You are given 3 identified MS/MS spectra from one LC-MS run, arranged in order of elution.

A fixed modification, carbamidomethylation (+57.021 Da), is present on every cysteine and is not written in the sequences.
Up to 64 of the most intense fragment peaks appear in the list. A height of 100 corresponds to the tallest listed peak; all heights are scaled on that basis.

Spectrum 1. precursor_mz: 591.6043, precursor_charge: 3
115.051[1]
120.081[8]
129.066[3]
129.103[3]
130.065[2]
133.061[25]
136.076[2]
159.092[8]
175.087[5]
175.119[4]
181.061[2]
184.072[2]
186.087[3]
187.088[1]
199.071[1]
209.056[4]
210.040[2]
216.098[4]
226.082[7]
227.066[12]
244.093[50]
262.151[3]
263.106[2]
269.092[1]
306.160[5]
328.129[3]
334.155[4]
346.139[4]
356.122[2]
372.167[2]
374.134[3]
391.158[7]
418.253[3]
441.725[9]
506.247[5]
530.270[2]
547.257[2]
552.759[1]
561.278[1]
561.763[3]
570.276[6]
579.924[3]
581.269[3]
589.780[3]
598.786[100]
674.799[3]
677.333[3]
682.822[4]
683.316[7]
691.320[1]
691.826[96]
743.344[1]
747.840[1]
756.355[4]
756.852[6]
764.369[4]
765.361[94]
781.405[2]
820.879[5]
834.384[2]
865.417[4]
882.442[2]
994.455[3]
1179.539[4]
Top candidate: DQFWGQETSFERSR
Probability correct: 99%
Formula: C77H109N23O26
Explained peaks: [(120.081, "imm(F)"), (159.092, "imm(W)"), (175.119, "y1"), (186.087, "int. GQ"), (216.098, "a2"), (226.082, "b2-H2O"), (227.066, "b2-NH3"), (244.093, "b2"), (262.151, "y2"), (306.160, "int. FW-CO"), (334.155, "int. FW"), (372.167, "int. WGQ"), (374.134, "b3-NH3"), (391.158, "b3"), (418.253, "y3"), (441.725, "y7 2+"), (506.247, "y8 2+"), (530.270, "y4-NH3"), (561.763, "y9-NH3 2+"), (570.276, "y9 2+"), (589.780, "y10-H2O 2+"), (598.786, "y10 2+"), (677.333, "y5-NH3"), (682.822, "y11-H2O 2+"), (683.316, "y11-NH3 2+"), (691.826, "y11 2+"), (756.355, "y12-H2O 2+"), (756.852, "y12-NH3 2+"), (764.369, "y6-NH3"), (765.361, "y12 2+"), (820.879, "y13-NH3 2+"), (865.417, "y7-NH3"), (882.442, "y7"), (994.455, "y8-NH3"), (1179.539, "y10-NH3")]

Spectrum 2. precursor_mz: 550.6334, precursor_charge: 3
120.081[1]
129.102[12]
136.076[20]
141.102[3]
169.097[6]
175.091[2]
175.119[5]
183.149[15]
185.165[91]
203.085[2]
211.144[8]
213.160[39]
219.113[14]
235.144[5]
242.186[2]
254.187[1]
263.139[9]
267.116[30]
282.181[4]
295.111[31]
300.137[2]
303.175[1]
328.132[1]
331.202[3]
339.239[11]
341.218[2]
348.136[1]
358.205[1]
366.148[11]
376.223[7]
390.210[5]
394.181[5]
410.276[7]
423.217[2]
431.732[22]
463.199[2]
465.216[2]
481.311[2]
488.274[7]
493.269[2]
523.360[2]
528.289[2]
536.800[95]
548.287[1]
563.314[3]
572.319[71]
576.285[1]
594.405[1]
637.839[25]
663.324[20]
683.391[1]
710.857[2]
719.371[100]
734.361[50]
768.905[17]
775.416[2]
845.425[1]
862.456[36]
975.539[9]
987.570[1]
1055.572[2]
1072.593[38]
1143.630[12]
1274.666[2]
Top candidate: IVYMAPIKALCSQR
Probability correct: 99%
Formula: C73H124N20O19S2
Explained peaks: [(136.076, "imm(Y)"), (141.102, "int. AP-CO"), (169.097, "int. AP"), (175.091, "int. MA-CO"), (175.119, "y1"), (183.149, "int. PI-CO"), (185.165, "a2"), (203.085, "int. MA"), (211.144, "int. PI"), (213.160, "b2"), (235.144, "int. VY-CO"), (242.186, "int. IK"), (263.139, "int. VY"), (267.116, "int. YM-CO"), (282.181, "int. API"), (295.111, "int. YM"), (300.137, "int. MAP"), (303.175, "y2"), (339.239, "int. PIK"), (366.148, "int. YMA"), (376.223, "b3"), (390.210, "y3"), (394.181, "int. VYM"), (410.276, "int. APIK"), (423.217, "y7-NH3 2+"), (431.732, "y7 2+"), (463.199, "int. YMAP"), (465.216, "int. VYMA"), (488.274, "y8 2+"), (523.360, "int. PIKAL"), (528.289, "y9-NH3 2+"), (536.800, "y9 2+"), (563.314, "y10-H2O 2+"), (572.319, "y10 2+"), (637.839, "y11 2+"), (663.324, "y5"), (683.391, "int. PIKALC"), (710.857, "y12-NH3 2+"), (719.371, "y12 2+"), (734.361, "y6"), (768.905, "y13 2+"), (845.425, "y7-NH3"), (862.456, "y7"), (975.539, "y8"), (987.570, "b9"), (1055.572, "y9-NH3"), (1072.593, "y9"), (1143.630, "y10"), (1274.666, "y11")]

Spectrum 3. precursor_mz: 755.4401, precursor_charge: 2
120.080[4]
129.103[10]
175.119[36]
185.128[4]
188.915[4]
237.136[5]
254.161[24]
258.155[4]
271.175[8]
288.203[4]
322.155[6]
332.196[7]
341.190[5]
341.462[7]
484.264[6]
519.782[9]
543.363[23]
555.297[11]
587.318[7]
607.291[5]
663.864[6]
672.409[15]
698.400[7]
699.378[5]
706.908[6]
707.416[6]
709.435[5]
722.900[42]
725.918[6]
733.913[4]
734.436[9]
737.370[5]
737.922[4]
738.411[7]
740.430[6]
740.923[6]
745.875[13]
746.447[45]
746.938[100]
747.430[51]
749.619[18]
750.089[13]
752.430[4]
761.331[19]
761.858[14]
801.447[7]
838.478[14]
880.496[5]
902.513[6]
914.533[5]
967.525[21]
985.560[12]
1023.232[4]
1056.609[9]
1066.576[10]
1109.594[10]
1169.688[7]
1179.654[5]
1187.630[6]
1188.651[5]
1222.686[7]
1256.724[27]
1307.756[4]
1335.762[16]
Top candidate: PRSLAAIEEAALLR
Probability correct: 99%
Formula: C66H116N20O20
Explained peaks: [(175.119, "y1"), (185.128, "int. LA"), (237.136, "b2-NH3"), (254.161, "b2"), (271.175, "y2-NH3"), (288.203, "y2"), (341.190, "b3"), (484.264, "b9 2+"), (519.782, "b10 2+"), (543.363, "y5"), (555.297, "b11 2+"), (672.409, "y6"), (698.400, "y13-NH3 2+"), (706.908, "y13 2+"), (707.416, "y13 2+ M+1"), (709.435, "b7"), (746.938, "precursor-NH3 2+"), (801.447, "y7"), (838.478, "b8"), (914.533, "y8"), (967.525, "b9"), (985.560, "y9"), (1056.609, "y10"), (1109.594, "b11"), (1169.688, "y11"), (1222.686, "b12"), (1256.724, "y12"), (1335.762, "b13")]

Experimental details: Dissociation method: HCD. Material: synthetic peptides.